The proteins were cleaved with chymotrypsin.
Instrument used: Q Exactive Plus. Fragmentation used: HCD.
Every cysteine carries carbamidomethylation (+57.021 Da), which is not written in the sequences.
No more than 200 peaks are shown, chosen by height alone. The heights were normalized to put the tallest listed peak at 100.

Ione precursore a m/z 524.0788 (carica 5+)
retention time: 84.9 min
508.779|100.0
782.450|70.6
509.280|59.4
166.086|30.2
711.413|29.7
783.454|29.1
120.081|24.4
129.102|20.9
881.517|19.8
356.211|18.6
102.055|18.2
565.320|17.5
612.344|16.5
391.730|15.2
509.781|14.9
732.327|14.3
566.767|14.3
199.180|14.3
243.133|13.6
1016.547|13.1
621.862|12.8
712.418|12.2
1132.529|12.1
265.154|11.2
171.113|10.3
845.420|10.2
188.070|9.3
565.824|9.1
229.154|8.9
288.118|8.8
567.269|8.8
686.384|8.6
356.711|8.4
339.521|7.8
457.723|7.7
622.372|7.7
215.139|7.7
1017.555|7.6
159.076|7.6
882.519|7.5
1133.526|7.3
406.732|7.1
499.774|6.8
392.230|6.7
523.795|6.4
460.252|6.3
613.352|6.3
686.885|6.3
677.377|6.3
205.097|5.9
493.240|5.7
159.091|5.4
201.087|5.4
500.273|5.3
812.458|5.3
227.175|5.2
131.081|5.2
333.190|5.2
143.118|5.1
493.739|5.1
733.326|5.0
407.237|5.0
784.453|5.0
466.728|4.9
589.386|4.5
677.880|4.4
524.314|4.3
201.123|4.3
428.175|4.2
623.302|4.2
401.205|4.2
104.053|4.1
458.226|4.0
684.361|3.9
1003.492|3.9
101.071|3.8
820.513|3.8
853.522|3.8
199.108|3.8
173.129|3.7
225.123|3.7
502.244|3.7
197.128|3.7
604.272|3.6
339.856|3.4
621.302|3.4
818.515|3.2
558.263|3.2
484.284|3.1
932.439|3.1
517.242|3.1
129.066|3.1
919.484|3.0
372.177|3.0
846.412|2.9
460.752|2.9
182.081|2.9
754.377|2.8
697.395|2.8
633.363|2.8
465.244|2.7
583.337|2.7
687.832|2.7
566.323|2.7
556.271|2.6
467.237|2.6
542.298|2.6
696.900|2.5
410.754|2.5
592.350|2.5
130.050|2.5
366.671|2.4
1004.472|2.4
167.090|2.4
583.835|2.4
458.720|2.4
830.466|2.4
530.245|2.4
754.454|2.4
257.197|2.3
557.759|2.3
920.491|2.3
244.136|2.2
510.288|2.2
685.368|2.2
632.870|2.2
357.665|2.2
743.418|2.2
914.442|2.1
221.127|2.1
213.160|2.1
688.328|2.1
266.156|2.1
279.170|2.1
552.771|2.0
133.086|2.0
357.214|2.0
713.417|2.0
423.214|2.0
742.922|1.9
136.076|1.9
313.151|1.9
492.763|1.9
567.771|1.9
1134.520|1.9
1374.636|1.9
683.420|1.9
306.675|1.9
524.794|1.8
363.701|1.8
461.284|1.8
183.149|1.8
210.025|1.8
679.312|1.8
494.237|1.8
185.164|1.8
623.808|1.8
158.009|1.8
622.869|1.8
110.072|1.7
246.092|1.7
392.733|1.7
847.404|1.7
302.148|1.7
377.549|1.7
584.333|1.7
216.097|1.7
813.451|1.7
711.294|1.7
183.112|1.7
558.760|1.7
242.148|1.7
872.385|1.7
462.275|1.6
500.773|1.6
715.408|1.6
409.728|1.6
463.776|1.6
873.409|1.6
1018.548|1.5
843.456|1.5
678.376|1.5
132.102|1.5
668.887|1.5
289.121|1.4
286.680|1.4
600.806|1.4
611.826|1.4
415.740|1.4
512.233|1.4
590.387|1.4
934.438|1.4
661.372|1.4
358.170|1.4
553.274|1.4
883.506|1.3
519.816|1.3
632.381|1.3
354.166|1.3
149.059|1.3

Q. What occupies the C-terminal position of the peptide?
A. Tryptophan, symbol W.

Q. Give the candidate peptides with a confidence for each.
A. AGMKESQISAEIELLPTNDKKKW (confidence 0.99)

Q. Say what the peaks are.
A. y8^2+ at 508.78; y8^2+ M+1 at 509.28; E immonium at 102.06; y9^2+ at 565.32; y8^2+ M+2 at 509.78; b7 at 732.33; b11^2+ at 566.77; y8 at 1016.55; y10^2+ at 621.86; b11 at 1132.53; b8 at 845.42; y9^2+ M+1 at 565.82; SAE internal at 288.12; b11^2+ M+1 at 567.27; y11^2+ at 686.38; y8^3+ at 339.52; b9-18^2+ at 457.72; y8 M+1 at 1017.56; b11 M+1 at 1133.53; y8-18^2+ at 499.77; y7^2+ at 460.25; y11^2+ M+1 at 686.89; y11-18^2+ at 677.38; y1 at 205.10; b10-18^2+ at 493.24; W immonium at 159.09; y8-18^2+ M+1 at 500.27; y2 at 333.19; b10-18^2+ M+1 at 493.74; b7 M+1 at 733.33; b9^2+ at 466.73; y4 at 589.39; y11-18^2+ M+1 at 677.88; PTND internal at 428.18; b12^2+ at 623.30; ISAE internal at 401.21; M immonium at 104.05; ESQI internal at 458.23; PTNDKK internal at 684.36; b10 at 1003.49; a2 at 101.07; b10^2+ at 502.24; y4^3+ at 197.13; b6 at 604.27; y8^3+ M+1 at 339.86; b11-18^2+ M+1 at 558.26; b9 at 932.44; b5 at 517.24; b2 at 129.07; EIE internal at 372.18; y7^2+ M+1 at 460.75; b13^2+ at 687.83; y9^2+ M+2 at 566.32; PTNDK internal at 556.27; b7^2+ at 366.67; b11-18^2+ at 557.76; y8^2+ M+3 at 510.29; PTNDKK internal M+1 at 685.37; b7-18^2+ at 357.67; y12^2+ M+1 at 743.42; b9-18 at 914.44; b13^2+ M+1 at 688.33; b8^2+ at 423.21; y12^2+ at 742.92; PTN internal at 313.15; b11^2+ M+2 at 567.77; b11 M+2 at 1134.52; b13 at 1374.64; y3 at 461.28; b13-17^2+ at 679.31; b10-18^2+ M+2 at 494.24; b12^2+ M+1 at 623.81; b11-18^2+ M+2 at 558.76; y8-18^2+ M+2 at 500.77; y6^2+ at 409.73; y11-18^2+ M+2 at 678.38; SAE internal M+1 at 289.12; y4-17^2+ at 286.68; y4 M+1 at 590.39; NDK internal at 358.17; EIE-18 internal at 354.17